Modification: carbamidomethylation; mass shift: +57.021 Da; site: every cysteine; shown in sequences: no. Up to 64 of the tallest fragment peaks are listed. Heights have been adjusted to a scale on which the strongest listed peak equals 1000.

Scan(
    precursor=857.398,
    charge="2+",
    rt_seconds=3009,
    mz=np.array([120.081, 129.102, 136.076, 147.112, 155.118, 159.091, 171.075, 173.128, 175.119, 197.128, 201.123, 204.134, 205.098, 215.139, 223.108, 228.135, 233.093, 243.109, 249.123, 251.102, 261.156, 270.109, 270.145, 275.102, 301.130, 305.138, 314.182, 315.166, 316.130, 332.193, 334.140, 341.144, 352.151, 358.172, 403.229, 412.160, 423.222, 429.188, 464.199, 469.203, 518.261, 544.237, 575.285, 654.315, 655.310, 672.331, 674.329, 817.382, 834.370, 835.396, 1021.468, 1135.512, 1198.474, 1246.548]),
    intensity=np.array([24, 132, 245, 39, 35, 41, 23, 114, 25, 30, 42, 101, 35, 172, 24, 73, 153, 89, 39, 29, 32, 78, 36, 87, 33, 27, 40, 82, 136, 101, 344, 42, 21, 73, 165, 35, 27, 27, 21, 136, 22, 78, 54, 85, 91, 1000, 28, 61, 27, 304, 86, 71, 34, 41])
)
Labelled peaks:
147.112	y1
204.134	y2
332.193	y3
403.229	y4
518.261	y5
575.285	y6
672.331	y7
835.396	y8
1021.468	y9
1135.512	y10
251.102	b2
352.151	b3
129.102	y1-H2O
314.182	y3-H2O
315.166	y3-NH3
654.315	y7-H2O
655.310	y7-NH3
817.382	y8-H2O
1246.548	y11-NH3
233.093	b2-H2O
334.140	b3-H2O
223.108	a2
173.128	internal TV-CO
201.123	internal TV
228.135	internal VQ
243.109	internal QN
270.109	internal PGD
301.130	internal NW
341.144	internal PGDA
429.188	internal QNW
469.203	internal PGDAQ
136.076	Y immonium
159.091	W immonium
Peptide: YSTVQNWYPGDAQGK
Chance of being right: 0.99
Modifications: none
Theoretical neutral mass: 1712.7794 Da
Explained intensity: 79%
Cleavages seen: 12 of 14
Observed mass: 1712.781 Da

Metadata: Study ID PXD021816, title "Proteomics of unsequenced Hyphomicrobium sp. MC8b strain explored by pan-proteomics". Species sampled: Hyphomicrobium sp. MC8b. Digestion of the proteins employed trypsin. MS instrument: Q Exactive HF.